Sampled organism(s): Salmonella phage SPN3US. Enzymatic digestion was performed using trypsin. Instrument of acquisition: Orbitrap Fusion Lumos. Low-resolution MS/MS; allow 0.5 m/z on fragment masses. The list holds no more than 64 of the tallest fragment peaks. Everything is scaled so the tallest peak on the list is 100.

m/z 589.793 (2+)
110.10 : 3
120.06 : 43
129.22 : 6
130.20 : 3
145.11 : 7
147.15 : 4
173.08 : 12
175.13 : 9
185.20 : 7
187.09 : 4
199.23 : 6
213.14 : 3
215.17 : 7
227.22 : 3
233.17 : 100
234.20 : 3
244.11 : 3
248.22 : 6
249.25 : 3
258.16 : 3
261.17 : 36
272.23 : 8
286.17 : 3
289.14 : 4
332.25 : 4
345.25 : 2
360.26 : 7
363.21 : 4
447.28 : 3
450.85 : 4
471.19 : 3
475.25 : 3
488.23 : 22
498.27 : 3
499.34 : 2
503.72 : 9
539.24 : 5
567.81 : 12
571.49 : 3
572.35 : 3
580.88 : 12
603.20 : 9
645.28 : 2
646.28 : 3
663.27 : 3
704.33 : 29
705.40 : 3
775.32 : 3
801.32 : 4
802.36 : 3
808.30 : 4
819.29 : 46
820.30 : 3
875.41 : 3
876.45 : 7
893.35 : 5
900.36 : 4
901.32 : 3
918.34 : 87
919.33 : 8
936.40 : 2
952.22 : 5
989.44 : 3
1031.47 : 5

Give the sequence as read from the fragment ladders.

The neutral mass calculated from the precursor m/z 589.793 and charge 2+ is 1177.571 Da.

y series read C-terminus first; origin at water plus a proton (19.018):
y1 175.13: +156.11 = R
y2 289.14: +114.01 = N
y4 488.23: +199.09 = a gap that fits A + K/Q (order open)
y5 603.20: +114.97 = D
y6 704.33: +101.13 = T
y7 819.29: +114.96 = D
y8 918.34: +99.05 = V
y9 1031.47: +113.13 = L/I
Taking the last y ion from MH+ leaves 147.11 = F

Here is the b series, read from the N-terminus and starting from a proton (1.007):
b2 261.17: +260.16 = a gap that fits E + M, or F + L/I, or L/I + M(+15.99), or P + Y (order open)
b4 475.25: +214.08 = a gap that fits D + V, or L/I + T (order open)

Putting the steps together: FLVDTD[199.09]NR. This is not a full sequence. L = Leu or Ile.

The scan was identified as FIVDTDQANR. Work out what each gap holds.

QA weighs 199.096, for the gap of 199.09.
The peptide's calculated mass is 1177.573 Da.

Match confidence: 0.99
Fragment annotation: 175.13 is y1, 289.14 is y2, 488.23 is y4, 603.20 is y5, 704.33 is y6, 819.29 is y7, 918.34 is y8, 1031.47 is y9, 261.17 is b2, 475.25 is b4, 471.19 is y4-NH3, 900.36 is y8-H2O, 233.17 is a2, 332.25 is a3, 447.28 is a4, 580.88 is p-H2O 2+, 705.40 is y6 M+1, 820.30 is y7 M+1, 919.33 is y8 M+1